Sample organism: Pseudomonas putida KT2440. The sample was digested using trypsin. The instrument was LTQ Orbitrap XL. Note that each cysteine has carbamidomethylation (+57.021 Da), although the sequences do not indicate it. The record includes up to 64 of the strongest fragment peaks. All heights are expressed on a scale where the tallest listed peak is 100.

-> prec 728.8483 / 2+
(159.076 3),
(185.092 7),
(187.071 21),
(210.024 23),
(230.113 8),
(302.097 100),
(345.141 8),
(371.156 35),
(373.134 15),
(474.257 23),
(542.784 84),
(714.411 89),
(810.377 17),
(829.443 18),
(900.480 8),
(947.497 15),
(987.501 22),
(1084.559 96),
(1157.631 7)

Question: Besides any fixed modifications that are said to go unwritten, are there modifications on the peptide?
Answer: No modification to report.

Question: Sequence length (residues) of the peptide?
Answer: 14 amino acid residues.

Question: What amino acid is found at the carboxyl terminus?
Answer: The residue is arginine (R).

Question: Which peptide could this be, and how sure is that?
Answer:
- ADDAPSADPEVTIR (almost certain)

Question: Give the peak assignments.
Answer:
ion	m/z
a2	159.08
internal PS	185.09
b2	187.07
b3	302.10
a4	345.14
internal DAPS	371.16
b4	373.13
y10²⁺	542.78
y6	714.41
y7	829.44
y8	900.48
y9	987.50
y10	1084.56